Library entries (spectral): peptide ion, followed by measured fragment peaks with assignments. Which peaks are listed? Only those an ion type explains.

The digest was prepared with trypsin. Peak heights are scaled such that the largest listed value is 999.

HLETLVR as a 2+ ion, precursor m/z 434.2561
110.07 966 immonium H
158.09 44 y(1)-NH3
175.12 300 y(1)
187.14 55 internal TL-CO
215.14 35 internal TL
223.16 860 a(2)
251.15 310 b(2)
257.16 72 y(2)-NH3
274.19 14 y(2)
326.17 59 internal LET-H2O
344.18 54 internal LET
362.18 93 b(3)-H2O
370.25 14 y(3)-NH3
387.27 14 y(3)
463.23 16 b(4)-H2O
481.24 33 b(4)
488.32 222 y(4)
576.31 24 b(5)-H2O
594.33 24 b(5)
599.35 79 y(5)-H2O
617.36 999 y(5)
730.44 730 y(6)
Match confidence: high, 99%